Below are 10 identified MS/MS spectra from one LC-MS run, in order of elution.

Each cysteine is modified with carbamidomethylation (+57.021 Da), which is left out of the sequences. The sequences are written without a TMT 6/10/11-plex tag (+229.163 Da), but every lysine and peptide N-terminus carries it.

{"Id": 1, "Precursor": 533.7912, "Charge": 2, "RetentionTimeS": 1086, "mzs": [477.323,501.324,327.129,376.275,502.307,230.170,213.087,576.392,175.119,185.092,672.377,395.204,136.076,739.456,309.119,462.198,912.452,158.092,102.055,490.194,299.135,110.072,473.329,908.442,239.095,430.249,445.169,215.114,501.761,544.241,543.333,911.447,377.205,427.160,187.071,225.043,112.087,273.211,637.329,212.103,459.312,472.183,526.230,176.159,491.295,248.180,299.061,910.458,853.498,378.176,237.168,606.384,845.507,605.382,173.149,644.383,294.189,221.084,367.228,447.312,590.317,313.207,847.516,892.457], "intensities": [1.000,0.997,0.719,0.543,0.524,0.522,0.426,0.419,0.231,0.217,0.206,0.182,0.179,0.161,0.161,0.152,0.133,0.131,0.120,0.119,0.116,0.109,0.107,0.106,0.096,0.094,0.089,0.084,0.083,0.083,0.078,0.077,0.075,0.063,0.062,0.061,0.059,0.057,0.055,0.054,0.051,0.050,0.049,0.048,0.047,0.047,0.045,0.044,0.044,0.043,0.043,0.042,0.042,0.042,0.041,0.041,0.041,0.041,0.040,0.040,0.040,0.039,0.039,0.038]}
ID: AELEYGR
How sure: fairly confident, 90%
Modified residues: only the fixed ones
Theoretical neutral mass: 1065.5658 Da
Matched intensity: 22%
Backbone bonds with an ion: 4 of 6
Precursor neutral mass: 1065.568 Da
Identified fragments:
102.055 → imm(E)
112.087 → imm(R-NH3)
136.076 → imm(Y)
158.092 → y1-NH3
175.119 → y1
215.114 → y2-NH3
230.170 → intact tag
273.211 → a1
378.176 → y3-NH3
395.204 → y3
430.249 → b2
543.333 → b3
637.329 → y5
644.383 → a4
672.377 → b4
892.457 → b6

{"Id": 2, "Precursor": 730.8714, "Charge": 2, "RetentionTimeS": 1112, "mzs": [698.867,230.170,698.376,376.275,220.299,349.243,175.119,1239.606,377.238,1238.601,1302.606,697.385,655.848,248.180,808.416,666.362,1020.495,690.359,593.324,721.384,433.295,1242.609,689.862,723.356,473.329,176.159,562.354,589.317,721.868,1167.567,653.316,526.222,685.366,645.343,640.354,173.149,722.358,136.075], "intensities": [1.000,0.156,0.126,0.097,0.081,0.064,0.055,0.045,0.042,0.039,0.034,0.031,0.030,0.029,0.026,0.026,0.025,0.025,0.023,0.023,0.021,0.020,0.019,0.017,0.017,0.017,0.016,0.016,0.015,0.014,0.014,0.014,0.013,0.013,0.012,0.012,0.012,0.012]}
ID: FM(+15.99)ESQGCK
How sure: fairly confident, 90%
Modified residues: oxidation on M2
Theoretical neutral mass: 1459.7205 Da
Matched intensity: 67%
Backbone bonds with an ion: 5 of 7
Precursor neutral mass: 1459.728 Da
Identified fragments:
230.170 → intact tag
349.243 → a1
376.275 → y1
377.238 → b1
589.317 → b3-CH4SO
593.324 → y3
653.316 → b3
698.867 → precursor-CH4SO²⁺
721.384 → y4
722.358 → precursor-NH3²⁺
808.416 → y5
1020.495 → y7-CH4SO

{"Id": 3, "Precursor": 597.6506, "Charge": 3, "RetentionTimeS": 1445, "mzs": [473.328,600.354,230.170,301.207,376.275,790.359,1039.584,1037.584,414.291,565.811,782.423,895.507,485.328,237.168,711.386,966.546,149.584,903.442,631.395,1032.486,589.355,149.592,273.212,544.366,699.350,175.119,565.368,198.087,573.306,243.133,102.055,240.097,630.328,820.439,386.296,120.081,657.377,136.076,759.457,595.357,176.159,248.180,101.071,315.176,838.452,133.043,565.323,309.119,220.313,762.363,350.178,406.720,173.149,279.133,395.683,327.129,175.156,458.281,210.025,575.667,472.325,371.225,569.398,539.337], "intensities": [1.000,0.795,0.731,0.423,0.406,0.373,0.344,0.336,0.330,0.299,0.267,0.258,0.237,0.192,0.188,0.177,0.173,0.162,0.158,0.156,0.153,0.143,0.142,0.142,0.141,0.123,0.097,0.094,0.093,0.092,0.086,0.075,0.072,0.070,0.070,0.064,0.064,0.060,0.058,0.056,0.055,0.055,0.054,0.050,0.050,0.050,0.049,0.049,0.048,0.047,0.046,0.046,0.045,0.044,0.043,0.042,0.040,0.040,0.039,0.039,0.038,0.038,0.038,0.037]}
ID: EVDGCLEQSAPK
How sure: confident, 99%
Modified residues: only the fixed ones
Theoretical neutral mass: 1789.9286 Da
Matched intensity: 39%
Backbone bonds with an ion: 10 of 11
Precursor neutral mass: 1789.930 Da
Identified fragments:
101.071 → imm(Q)
102.055 → imm(E)
133.043 → imm(C(cam))
230.170 → intact tag
237.168 → y2²⁺
371.225 → y5-H2O²⁺
376.275 → y1
458.281 → b2
473.328 → y2
544.366 → y3
573.306 → b3
630.328 → b4
631.395 → y4
759.457 → y5
762.363 → a5
790.359 → b5
903.442 → b6
1032.486 → b7
Probable second peptide in the scan: ALADGYK (2+), giving b2 414.291, b3 485.328, y2 539.337, b4 600.354, b5 657.377, y4 711.386, y5 782.423, b6 820.439, y6 895.507

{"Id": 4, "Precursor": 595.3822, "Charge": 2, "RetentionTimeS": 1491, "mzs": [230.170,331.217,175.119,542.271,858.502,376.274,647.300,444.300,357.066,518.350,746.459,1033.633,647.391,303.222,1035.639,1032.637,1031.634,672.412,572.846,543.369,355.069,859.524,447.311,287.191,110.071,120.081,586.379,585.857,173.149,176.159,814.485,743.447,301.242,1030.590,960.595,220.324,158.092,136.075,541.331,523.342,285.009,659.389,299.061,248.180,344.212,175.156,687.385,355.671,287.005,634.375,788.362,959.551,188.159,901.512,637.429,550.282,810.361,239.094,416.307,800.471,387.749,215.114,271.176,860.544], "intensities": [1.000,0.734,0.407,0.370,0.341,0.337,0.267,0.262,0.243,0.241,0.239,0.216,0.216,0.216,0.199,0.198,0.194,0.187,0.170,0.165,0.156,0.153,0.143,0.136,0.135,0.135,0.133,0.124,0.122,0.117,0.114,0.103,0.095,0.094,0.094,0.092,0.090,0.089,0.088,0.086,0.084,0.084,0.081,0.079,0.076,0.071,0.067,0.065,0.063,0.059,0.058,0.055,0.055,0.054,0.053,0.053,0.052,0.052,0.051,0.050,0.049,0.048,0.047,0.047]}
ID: TIVEAAK
How sure: confident, 99%
Modified residues: only the fixed ones
Theoretical neutral mass: 1188.7484 Da
Matched intensity: 42%
Backbone bonds with an ion: 6 of 6
Precursor neutral mass: 1188.750 Da
Identified fragments:
230.170 → intact tag
303.222 → a1
331.217 → b1
376.274 → y1
416.307 → a2
444.300 → b2
447.311 → y2
518.350 → y3
543.369 → b3
586.379 → precursor-H2O²⁺
647.391 → y4
672.412 → b4
743.447 → b5
746.459 → y5
814.485 → b6

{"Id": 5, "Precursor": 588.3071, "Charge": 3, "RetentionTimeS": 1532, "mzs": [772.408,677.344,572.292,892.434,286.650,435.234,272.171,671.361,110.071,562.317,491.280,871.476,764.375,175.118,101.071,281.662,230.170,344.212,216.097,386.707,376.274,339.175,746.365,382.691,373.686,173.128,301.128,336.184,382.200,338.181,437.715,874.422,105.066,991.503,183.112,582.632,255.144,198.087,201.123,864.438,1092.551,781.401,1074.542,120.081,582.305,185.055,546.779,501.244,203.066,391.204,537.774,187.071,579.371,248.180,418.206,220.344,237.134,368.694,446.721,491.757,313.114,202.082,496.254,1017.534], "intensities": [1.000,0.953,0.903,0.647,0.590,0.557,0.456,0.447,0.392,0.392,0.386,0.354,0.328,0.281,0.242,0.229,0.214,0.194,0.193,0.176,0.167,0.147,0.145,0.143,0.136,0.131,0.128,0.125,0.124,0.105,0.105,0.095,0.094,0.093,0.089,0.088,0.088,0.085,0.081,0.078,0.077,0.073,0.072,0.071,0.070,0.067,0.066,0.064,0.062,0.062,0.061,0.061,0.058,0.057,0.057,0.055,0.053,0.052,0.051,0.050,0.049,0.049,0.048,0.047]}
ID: NFADSQVTVHYPR
How sure: confident, 99%
Modified residues: only the fixed ones
Theoretical neutral mass: 1761.9001 Da
Matched intensity: 84%
Backbone bonds with an ion: 12 of 12
Precursor neutral mass: 1761.899 Da
Identified fragments:
101.071 → imm(Q)
110.071 → imm(H)
120.081 → imm(F)
173.128 → VT-CO internal
175.118 → y1
183.112 → VT-H2O internal
185.055 → DS-H2O internal
187.071 → AD internal
198.087 → SQ-H2O internal
201.123 → VT internal
203.066 → DS internal
216.097 → SQ internal
230.170 → intact tag
237.134 → VH internal
255.144 → y2-NH3
272.171 → y2
286.650 → y4²⁺
301.128 → HY internal
336.184 → y5²⁺
338.181 → TVH internal
344.212 → b1
386.707 → y6²⁺
418.206 → y3-NH3
435.234 → y3
491.280 → b2
491.757 → y8-NH3²⁺
501.244 → TVHY internal
562.317 → b3
572.292 → y4
582.305 → precursor-H2O³⁺
582.632 → precursor-NH3³⁺
671.361 → y5
677.344 → b4
764.375 → b5
772.408 → y6
864.438 → a6
871.476 → y7
874.422 → b6-H2O
892.434 → b6
991.503 → b7
1074.542 → b8-H2O
1092.551 → b8

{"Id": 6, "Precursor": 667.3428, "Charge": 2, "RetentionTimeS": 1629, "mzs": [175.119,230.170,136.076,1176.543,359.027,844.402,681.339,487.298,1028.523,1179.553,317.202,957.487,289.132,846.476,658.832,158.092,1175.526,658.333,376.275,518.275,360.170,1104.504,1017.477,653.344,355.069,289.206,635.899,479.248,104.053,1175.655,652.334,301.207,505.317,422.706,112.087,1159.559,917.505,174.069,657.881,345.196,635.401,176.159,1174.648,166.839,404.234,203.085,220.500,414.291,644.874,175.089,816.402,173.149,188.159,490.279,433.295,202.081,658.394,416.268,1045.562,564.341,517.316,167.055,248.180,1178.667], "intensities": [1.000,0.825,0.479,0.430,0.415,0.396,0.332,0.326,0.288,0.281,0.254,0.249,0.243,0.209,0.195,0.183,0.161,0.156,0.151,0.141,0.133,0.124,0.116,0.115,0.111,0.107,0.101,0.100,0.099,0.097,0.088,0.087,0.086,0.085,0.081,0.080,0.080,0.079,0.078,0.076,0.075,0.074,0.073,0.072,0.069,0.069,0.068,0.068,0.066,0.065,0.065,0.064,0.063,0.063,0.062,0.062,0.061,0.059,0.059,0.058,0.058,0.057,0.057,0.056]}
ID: SSNYYLAMR
How sure: confident, 99%
Modified residues: only the fixed ones
Theoretical neutral mass: 1332.6699 Da
Matched intensity: 58%
Backbone bonds with an ion: 8 of 8
Precursor neutral mass: 1332.671 Da
Identified fragments:
104.053 → imm(M)
112.087 → imm(R-NH3)
136.076 → imm(Y)
158.092 → y1-NH3
175.089 → AM-CO internal
175.119 → y1
202.081 → SN internal
203.085 → AM internal
230.170 → intact tag
289.132 → y2-NH3
289.206 → a1
317.202 → b1
360.170 → y3-NH3
404.234 → b2
490.279 → y4
518.275 → b3
653.344 → y5
658.333 → precursor-H2O²⁺
658.832 → precursor-NH3²⁺
681.339 → b4
816.402 → y6
844.402 → b5
957.487 → b6
1017.477 → y8
1028.523 → b7
1159.559 → b8
Probable second peptide in the scan: SVTITDAQIR (2+), giving b2 416.268, y4 487.298, b3 517.316, b6 846.476, y8 917.505

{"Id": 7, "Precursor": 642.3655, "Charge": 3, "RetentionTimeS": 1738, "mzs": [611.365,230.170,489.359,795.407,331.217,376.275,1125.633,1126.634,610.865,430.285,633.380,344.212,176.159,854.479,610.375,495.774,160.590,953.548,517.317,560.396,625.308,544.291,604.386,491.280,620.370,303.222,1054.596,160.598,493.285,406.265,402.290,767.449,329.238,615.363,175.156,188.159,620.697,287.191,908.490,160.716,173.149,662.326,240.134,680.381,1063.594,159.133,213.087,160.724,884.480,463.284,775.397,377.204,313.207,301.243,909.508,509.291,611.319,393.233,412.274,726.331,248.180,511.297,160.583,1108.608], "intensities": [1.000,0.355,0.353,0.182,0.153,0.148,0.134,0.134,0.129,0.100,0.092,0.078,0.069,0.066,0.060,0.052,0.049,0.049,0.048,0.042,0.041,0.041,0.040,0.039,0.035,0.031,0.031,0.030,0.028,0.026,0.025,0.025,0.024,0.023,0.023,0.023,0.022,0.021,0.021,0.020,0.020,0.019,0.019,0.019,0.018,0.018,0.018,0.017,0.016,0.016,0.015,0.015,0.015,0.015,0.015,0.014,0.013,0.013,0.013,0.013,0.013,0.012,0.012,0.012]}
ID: KCQDMESVLK
How sure: fairly confident, 90%
Modified residues: only the fixed ones
Theoretical neutral mass: 1924.0730 Da
Matched intensity: 22%
Backbone bonds with an ion: 3 of 9
Precursor neutral mass: 1924.075 Da
Identified fragments:
230.170 → intact tag
376.275 → y1
489.359 → y2
495.774 → b4²⁺
775.397 → b9²⁺
Probable second peptide in the scan: TVSYDLK (2+), giving b2 430.285, b3 517.317, y3 604.386, b4 680.381, y4 767.449, b5 795.407, y5 854.479, b6 908.490, y6 953.548

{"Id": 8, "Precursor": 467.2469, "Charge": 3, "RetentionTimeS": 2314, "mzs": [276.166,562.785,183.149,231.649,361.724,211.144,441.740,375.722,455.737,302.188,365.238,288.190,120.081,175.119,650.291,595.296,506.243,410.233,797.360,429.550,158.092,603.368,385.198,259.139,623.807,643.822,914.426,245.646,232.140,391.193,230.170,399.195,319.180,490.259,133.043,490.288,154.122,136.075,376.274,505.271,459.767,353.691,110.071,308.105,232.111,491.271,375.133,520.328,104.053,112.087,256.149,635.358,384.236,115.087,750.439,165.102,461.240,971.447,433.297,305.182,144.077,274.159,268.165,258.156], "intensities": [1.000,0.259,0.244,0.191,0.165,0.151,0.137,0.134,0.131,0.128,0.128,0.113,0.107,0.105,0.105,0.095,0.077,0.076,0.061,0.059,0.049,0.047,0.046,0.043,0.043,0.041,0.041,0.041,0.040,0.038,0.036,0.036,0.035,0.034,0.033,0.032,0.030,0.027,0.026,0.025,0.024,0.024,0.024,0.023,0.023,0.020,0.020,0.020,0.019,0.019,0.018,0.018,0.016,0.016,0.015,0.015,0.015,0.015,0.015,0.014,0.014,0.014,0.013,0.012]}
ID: FYPCISEVR
How sure: fairly confident, 85%
Modified residues: only the fixed ones
Theoretical neutral mass: 1398.7169 Da
Matched intensity: 9%
Backbone bonds with an ion: 2 of 8
Precursor neutral mass: 1398.719 Da
Identified fragments:
112.087 → imm(R-NH3)
120.081 → imm(F)
133.043 → imm(C(cam))
136.075 → imm(Y)
158.092 → y1-NH3
175.119 → y1
230.170 → intact tag
461.240 → precursor-H2O³⁺
490.259 → y4

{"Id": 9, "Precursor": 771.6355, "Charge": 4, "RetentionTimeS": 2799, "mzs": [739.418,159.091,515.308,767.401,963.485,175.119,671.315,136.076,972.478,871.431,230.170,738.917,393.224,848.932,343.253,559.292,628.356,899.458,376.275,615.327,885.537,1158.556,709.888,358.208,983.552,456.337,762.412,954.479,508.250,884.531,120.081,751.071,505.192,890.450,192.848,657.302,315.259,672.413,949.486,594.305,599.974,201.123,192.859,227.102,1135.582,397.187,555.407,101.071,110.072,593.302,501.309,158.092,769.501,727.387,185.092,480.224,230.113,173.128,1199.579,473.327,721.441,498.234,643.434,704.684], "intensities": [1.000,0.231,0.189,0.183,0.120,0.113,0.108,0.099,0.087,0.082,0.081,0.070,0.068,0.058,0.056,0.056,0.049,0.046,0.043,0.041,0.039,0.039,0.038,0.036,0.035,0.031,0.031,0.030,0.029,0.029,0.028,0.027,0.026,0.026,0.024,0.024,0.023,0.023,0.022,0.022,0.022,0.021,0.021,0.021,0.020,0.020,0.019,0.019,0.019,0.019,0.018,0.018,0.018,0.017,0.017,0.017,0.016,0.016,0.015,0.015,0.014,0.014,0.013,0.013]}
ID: GVGGDGKPEYDYTQWTTVYDFAR
How sure: confident, 99%
Modified residues: only the fixed ones
Theoretical neutral mass: 3082.5078 Da
Matched intensity: 49%
Backbone bonds with an ion: 14 of 22
Precursor neutral mass: 3082.513 Da
Identified fragments:
101.071 → imm(Q)
120.081 → imm(F)
136.076 → imm(Y)
158.092 → y1-NH3
159.091 → imm(W)
173.128 → TV-CO internal
175.119 → y1
201.123 → TV internal
227.102 → PE internal
230.113 → TQ internal
230.170 → intact tag
393.224 → y3
505.192 → PEYD internal
508.250 → y4
515.308 → b7²⁺
615.327 → b5
628.356 → b9²⁺
671.315 → y5
709.888 → b10²⁺
767.401 → b11²⁺
848.932 → b12²⁺
871.431 → y7
890.450 → b13-H2O²⁺
899.458 → b13²⁺
963.485 → b14²⁺
972.478 → y8
1158.556 → y9
Probable second peptide in the scan: ILVVDDFSTM(+15.99)R (2+), giving b2 456.337, b3 555.407, y5 657.302, b5 769.501, b6 884.531

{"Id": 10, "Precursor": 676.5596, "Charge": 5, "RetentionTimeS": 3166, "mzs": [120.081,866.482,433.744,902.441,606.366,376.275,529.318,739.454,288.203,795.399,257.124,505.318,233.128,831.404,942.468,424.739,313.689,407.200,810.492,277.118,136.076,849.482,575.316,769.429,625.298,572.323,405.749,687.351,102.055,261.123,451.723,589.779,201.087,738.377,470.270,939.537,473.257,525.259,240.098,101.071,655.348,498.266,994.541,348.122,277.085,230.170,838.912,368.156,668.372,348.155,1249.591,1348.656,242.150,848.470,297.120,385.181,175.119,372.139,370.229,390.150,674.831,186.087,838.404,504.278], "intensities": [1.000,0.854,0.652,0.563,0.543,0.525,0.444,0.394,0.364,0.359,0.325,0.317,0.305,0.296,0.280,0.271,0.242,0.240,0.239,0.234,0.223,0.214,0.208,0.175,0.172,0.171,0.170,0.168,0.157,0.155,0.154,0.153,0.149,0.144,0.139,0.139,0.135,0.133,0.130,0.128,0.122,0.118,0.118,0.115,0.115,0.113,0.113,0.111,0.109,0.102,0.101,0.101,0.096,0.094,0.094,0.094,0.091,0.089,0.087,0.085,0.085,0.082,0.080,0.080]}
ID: ENVDSGAFEAVQQAGIVALQQGAPYTEK
How sure: fairly confident, 90%
Modified residues: only the fixed ones
Theoretical neutral mass: 3377.7509 Da
Matched intensity: 59%
Backbone bonds with an ion: 13 of 27
Precursor neutral mass: 3377.762 Da
Identified fragments:
101.071 → imm(Q)
102.055 → imm(E)
120.081 → imm(F)
136.076 → imm(Y)
186.087 → QG internal
201.087 → EA internal
230.170 → intact tag
233.128 → PY-CO internal
242.150 → LQ internal
257.124 → QQ internal
261.123 → PY internal
277.118 → FE internal
348.155 → AFE internal
376.275 → y1
385.181 → QQAG internal
424.739 → y5-H2O²⁺
433.744 → y5²⁺
473.257 → b2
505.318 → y2
572.323 → b3
606.366 → y3
687.351 → b4
769.429 → y4
831.404 → b6
848.470 → y5-H2O
866.482 → y5
902.441 → b7
994.541 → y7
1249.591 → b10
1348.656 → b11

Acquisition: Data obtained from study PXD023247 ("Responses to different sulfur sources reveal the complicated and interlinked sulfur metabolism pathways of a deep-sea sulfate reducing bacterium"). Source species: Oceanidesulfovibrio marinus. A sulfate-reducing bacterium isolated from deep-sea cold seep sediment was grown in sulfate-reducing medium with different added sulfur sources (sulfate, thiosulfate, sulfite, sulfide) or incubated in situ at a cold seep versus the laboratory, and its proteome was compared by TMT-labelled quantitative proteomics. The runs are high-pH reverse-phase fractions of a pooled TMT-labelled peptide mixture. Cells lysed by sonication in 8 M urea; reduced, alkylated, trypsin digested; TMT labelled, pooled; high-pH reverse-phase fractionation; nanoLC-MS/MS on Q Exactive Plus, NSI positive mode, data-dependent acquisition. Sample details: run type: fraction series; strain: CS1; material: cells. The sample was digested using trypsin. Spectra were acquired by HCD fragmentation; the instrument was Q Exactive Plus.